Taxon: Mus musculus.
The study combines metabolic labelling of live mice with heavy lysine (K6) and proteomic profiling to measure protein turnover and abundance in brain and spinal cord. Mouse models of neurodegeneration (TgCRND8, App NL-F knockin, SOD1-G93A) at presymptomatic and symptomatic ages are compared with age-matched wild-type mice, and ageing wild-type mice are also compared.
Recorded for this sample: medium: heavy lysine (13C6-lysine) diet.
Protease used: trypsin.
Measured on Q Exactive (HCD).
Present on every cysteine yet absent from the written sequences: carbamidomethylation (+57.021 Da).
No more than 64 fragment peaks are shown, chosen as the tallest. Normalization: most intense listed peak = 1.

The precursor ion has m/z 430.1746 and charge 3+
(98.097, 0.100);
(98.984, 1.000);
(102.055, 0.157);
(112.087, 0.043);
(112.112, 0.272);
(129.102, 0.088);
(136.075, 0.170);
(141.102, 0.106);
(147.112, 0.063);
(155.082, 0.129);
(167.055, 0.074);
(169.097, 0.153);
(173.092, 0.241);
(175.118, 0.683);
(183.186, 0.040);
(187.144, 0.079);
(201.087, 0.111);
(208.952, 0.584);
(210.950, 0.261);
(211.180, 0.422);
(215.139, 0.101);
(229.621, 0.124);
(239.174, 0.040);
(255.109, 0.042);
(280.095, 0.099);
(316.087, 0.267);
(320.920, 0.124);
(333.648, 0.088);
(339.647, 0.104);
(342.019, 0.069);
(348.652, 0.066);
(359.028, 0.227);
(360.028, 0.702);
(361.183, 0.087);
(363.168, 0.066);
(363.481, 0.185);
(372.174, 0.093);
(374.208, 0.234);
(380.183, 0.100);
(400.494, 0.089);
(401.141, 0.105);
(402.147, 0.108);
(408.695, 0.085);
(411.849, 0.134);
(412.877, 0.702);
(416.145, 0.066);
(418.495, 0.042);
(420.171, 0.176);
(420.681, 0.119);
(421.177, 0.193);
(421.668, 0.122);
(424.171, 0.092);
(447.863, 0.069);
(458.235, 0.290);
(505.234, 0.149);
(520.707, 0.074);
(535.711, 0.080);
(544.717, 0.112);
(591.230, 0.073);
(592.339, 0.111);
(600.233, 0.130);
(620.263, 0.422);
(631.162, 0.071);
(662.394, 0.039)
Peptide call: AENYDISPADR and a calcium ion in place of two protons (+37.947 Da), position not fixed by the fragments
Est. probability: 90%
From protein: Ubiquitin-like modifier-activating enzyme 1 (Uba1, Q02053)
Organism: Mus musculus
Explained peaks: 102.055 Imm-E | 112.087 Imm-R-NH3 | 136.075 Imm-Y | 173.092 a2 | 175.118 y1 | 201.087 b2 | 229.621 y4++ | 361.183 y3 | 363.481 y9+++ | 424.171 p-H2O+++ | 458.235 y4 | 535.711 y9-H2O++ | 544.717 y9++ | 600.233 y10-H2O++ | 631.162 b5